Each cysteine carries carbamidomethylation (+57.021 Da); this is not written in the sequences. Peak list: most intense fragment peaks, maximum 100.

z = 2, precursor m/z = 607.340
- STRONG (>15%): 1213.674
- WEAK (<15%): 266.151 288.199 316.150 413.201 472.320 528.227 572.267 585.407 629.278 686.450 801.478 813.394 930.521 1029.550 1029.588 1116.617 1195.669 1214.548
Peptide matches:
- PSVEDTIAILR (prob. 0.99)
Modifications: none
Explained intensity: 93%
Source protein: Chaperone protein ClpB (clpB, B2UQD4)
Residues: 340-350
Termini: one end was not made by the enzyme
Order not shown by the fragments: L10-R11
Annotated peaks: 288.199 is y2, 472.320 is y4, 585.407 is y5, 686.450 is y6, 801.478 is y7, 930.521 is y8, 1029.588 is y9, 1116.617 is y10, 413.201 is b4, 528.227 is b5, 629.278 is b6, 813.394 is b8, 266.151 is b3-H2O, 1213.674 is precursor, 316.150 is internal SVE

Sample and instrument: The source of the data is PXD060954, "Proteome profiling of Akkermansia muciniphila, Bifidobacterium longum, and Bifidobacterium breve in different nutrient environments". Species sampled: Akkermansia muciniphila ATCC BAA-835. Sample conditions: strain: ATCC BAA-835; treatment: monoculture; medium: BHI base medium; material: cell pellet; time: 24 h. The digestion used trypsin. Instrument | timsTOF Pro.